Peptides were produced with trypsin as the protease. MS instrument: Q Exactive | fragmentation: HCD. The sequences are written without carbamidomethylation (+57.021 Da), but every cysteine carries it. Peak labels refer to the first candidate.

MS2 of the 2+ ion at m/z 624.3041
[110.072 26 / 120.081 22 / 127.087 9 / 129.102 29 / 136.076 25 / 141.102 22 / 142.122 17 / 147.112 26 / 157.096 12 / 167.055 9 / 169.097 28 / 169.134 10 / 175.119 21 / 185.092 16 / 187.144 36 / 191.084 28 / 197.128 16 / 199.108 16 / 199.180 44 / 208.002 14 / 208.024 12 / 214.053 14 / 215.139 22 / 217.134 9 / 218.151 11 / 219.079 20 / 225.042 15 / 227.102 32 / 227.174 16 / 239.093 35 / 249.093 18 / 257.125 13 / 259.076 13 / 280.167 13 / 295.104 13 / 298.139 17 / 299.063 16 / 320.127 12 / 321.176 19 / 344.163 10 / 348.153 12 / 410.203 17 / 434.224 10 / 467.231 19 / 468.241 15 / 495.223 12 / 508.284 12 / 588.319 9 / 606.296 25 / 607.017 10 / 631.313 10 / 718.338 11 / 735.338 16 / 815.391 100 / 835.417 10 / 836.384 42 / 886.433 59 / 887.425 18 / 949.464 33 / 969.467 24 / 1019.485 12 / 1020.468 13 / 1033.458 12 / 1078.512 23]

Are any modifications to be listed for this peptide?
Yes, the peptide bears oxidation on M3.

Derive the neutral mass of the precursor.
Take the m/z, subtract 1.00728, multiply what remains by 2, and you get 1246.594 Da.

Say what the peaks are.
  147.112 y1 +K
  321.176 y3 +SS
  468.241 y4 +F
  631.313 y5 +Y
  718.338 y6 +S
  815.391 y7 +P
  886.433 y8 +A
  1033.458 y9 +M(+15.99)
  215.139 b2 +LT
  129.102 y1-H2O
  969.467 y9-CH4SO
  197.128 b2-H2O
  344.163 b3-H2O
  187.144 a2
  320.127 internal TM(+15.99)A
  348.153 internal PSY
  495.223 internal PSYF
  120.081 Imm-F
  136.076 Imm-Y

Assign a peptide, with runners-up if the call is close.
LTM(+15.99)APSYFSSK
Estimated probability: 99%

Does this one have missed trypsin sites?
None.